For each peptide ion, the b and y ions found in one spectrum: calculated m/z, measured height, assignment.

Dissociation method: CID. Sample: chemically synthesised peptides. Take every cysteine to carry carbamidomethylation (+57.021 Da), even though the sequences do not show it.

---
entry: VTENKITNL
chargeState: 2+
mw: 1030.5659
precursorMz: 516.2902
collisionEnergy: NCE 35
Mz: [201.123, 246.145, 286.656, 294.689, 330.166, 343.198, 347.193, 351.711, 393.721, 416.232, 444.209, 450.743, 460.277, 466.756, 572.304, 588.372, 685.388, 702.414, 786.436, 831.457, 900.479, 932.505]
intensity: [0.295, 0.272, 0.028, 0.003, 0.090, 0.042, 0.235, 0.005, 0.030, 0.084, 0.102, 0.512, 0.175, 0.327, 0.168, 0.094, 0.406, 0.344, 0.564, 1.000, 0.133, 0.121]
annotation: ["b2", "y2", "b5^2+", "y5^2+", "b3", "b6^2+", "y3", "y6^2+", "b7^2+", "y7^2+", "b4", "b8^2+", "y4", "y8^2+", "b5", "y5", "b6", "y6", "b7", "y7", "b8", "y8"]

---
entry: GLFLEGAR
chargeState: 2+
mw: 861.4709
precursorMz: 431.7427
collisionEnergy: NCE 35
Mz: [171.113, 175.119, 246.156, 273.156, 303.178, 318.181, 346.690, 403.232, 431.265, 432.220, 545.304, 560.308, 617.329, 688.366, 692.373]
intensity: [0.156, 0.095, 0.043, 0.159, 0.747, 0.586, 1.000, 0.277, 0.001, 0.001, 0.605, 0.374, 0.031, 0.042, 0.599]
annotation: ["b2", "y1", "y2", "y5^2+", "y3", "b3", "y6^2+", "y7^2+", "b4", "y4", "y5", "b5", "b6", "b7", "y6"]

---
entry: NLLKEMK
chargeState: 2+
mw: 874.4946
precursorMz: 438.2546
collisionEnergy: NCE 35
Mz: [147.113, 228.134, 235.160, 268.149, 278.153, 299.682, 324.691, 341.218, 365.202, 381.233, 407.196, 469.313, 535.291, 598.356, 648.375, 729.396, 761.459]
intensity: [0.088, 0.175, 0.003, 0.009, 0.768, 0.002, 0.053, 0.197, 0.007, 0.153, 0.334, 0.086, 0.297, 0.740, 1.000, 0.110, 0.042]
annotation: ["y1", "b2", "b4^2+", "y4^2+", "y2", "b5^2+", "y5^2+", "b3", "b6^2+", "y6^2+", "y3", "b4", "y4", "b5", "y5", "b6", "y6"]

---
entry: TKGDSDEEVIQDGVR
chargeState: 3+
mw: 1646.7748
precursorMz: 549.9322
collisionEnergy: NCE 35
Mz: [175.119, 223.622, 230.150, 245.119, 274.187, 287.651, 302.632, 331.209, 344.193, 367.154, 393.727, 402.198, 431.675, 446.236, 458.248, 481.209, 489.230, 522.770, 537.751, 574.294, 580.283, 601.780, 604.257, 659.294, 681.313, 687.378, 687.805, 709.823, 733.300, 737.339, 786.447, 862.342, 915.489, 961.411, 1044.532, 1074.495, 1202.554, 1246.591]
intensity: [0.042, 0.002, 0.053, 0.007, 0.040, 0.096, 0.004, 0.192, 0.344, 0.016, 0.095, 0.017, 0.130, 0.478, 0.078, 0.393, 0.011, 0.026, 0.514, 1.000, 0.011, 0.265, 0.034, 0.180, 0.008, 0.615, 0.615, 0.044, 0.066, 0.166, 0.081, 0.239, 0.010, 0.398, 0.001, 0.069, 0.001, 0.001]
annotation: ["y1", "y4^2+", "b2", "b5^2+", "y2", "y5^2+", "b6^2+", "y3", "y6^2+", "b7^2+", "y7^2+", "b4", "b8^2+", "y4", "y8^2+", "b9^2+", "b5", "y9^2+", "b10^2+", "y5", "y10^2+", "b11^2+", "b6", "b12^2+", "y12^2+", "y6", "b13^2+", "y13^2+", "b7", "b14^2+", "y7", "b8", "y8", "b9", "y9", "b10", "b11", "y11"]

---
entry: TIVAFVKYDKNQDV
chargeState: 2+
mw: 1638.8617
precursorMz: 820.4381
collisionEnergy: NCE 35
Mz: [233.113, 314.207, 361.172, 385.245, 441.204, 475.215, 505.251, 519.287, 532.313, 554.785, 603.310, 628.320, 631.381, 640.356, 663.838, 704.385, 713.372, 718.337, 759.476, 761.899, 769.914, 881.400, 922.540, 1009.495, 1037.567, 1108.563, 1165.662, 1255.632, 1279.704, 1326.669, 1407.763, 1425.737]
intensity: [0.001, 0.068, 0.019, 0.062, 0.010, 0.035, 0.023, 0.013, 0.074, 0.011, 0.139, 0.036, 0.098, 0.038, 0.159, 0.223, 0.408, 0.113, 0.024, 1.000, 0.026, 0.237, 0.096, 0.306, 0.164, 0.196, 0.122, 0.121, 0.034, 0.088, 0.015, 0.045]
annotation: ["y2", "b3", "y3", "b4", "y7^2+", "y4", "y8^2+", "b9^2+", "b5", "y9^2+", "y5", "y10^2+", "b6", "b11^2+", "y11^2+", "b12^2+", "y12^2+", "y6", "b7", "b13^2+", "y13^2+", "y7", "b8", "y8", "b9", "y9", "b10", "y10", "b11", "y11", "b12", "y12"]